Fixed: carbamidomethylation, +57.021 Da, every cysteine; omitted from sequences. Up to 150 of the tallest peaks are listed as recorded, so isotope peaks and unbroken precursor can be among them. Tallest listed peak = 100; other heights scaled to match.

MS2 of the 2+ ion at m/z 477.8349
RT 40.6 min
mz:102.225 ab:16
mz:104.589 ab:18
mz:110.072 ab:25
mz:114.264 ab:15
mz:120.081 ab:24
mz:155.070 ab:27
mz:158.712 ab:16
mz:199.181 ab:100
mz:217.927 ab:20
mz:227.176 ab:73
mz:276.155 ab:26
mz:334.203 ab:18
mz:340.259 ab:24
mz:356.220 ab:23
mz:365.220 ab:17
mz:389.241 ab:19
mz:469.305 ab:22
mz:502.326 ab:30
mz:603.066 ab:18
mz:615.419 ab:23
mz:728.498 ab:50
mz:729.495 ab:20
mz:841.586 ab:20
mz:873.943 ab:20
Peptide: ILLLLLEK (0.75); or ILLIIIEK (0.20)
Identified fragments (best match): 276.155: y_2, 389.241: y_3, 502.326: y_4, 615.419: y_5, 728.498: y_6, 841.586: y_7, 227.176: b_2, 340.259: b_3, 199.181: a_2, 356.220: internal LLE, 469.305: internal LLLE

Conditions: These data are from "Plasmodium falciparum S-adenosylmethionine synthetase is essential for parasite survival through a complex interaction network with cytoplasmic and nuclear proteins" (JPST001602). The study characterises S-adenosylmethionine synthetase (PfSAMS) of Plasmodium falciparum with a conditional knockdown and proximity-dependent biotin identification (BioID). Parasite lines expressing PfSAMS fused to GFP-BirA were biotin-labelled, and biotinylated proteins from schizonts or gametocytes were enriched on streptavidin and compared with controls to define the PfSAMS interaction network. Sample details: organism: Plasmodium falciparum; strain: NF54; extract: streptavidin pull-down of biotinylated proteins; method: nanoLC-MS/MS Orbitrap Exploris 480 DDA positive mode. For digestion, trypsin was used. The fragmentation method was HCD.